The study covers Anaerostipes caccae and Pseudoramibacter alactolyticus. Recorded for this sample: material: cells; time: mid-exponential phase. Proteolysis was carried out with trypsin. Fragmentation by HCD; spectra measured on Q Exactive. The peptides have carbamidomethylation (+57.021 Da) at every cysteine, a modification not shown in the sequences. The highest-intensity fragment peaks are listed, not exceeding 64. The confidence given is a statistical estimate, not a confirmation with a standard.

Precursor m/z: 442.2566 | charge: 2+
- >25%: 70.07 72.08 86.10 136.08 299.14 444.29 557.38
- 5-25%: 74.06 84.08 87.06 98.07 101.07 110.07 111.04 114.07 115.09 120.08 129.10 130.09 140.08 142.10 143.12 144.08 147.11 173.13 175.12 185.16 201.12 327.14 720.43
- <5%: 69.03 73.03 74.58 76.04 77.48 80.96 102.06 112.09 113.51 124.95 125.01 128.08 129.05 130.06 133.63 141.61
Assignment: YYIGLVR
P(correct): 0.95
Modifications: none
Formula: C43H66N10O10
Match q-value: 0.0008
Species: Anaerostipes caccae
Ion assignments:
72.08,imm(V)
86.10,imm(L/I)
112.09,imm(R-NH3)
136.08,imm(Y)
175.12,y(1)
299.14,a(2)
327.14,b(2)
444.29,y(4)
557.38,y(5)